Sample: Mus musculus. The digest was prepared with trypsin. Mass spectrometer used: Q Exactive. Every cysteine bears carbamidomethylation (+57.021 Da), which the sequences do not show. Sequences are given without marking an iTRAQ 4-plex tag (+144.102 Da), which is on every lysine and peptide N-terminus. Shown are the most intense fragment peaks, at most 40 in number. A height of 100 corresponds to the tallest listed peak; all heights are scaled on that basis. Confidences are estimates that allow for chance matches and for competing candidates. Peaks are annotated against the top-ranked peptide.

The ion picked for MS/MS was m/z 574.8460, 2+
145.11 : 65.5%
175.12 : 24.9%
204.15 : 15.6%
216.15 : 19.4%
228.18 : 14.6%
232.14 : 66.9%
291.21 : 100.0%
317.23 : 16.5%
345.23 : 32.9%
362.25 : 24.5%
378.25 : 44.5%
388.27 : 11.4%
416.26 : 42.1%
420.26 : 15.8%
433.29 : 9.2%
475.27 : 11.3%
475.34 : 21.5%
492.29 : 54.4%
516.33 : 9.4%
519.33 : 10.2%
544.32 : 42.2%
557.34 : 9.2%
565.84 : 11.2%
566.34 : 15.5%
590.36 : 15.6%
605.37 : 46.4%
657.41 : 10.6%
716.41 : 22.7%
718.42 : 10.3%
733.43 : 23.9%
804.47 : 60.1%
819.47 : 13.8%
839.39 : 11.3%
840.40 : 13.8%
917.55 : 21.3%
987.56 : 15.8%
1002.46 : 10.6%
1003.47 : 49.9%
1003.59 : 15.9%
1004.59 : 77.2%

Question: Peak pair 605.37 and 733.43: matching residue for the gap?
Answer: The two peaks differ by 128.06; this matches glutamine (Q), residue mass 128.06.

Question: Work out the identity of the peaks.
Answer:
291.21 → y1
378.25 → y2
492.29 → y3
605.37 → y4
733.43 → y5
804.47 → y6
917.55 → y7
232.14 → b1
345.23 → b2
416.26 → b3
544.32 → b4
657.41 → b5
475.27 → y3-NH3
716.41 → y5-NH3
204.15 → a1
317.23 → a2
388.27 → a3
516.33 → a4
565.84 → parent-H2O 2+
566.34 → parent-NH3 2+
145.11 → cleaved tag

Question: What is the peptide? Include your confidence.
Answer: SIAQLNSK, probability 0.99

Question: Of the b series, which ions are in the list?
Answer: b1, b2, b3, b4 and b5.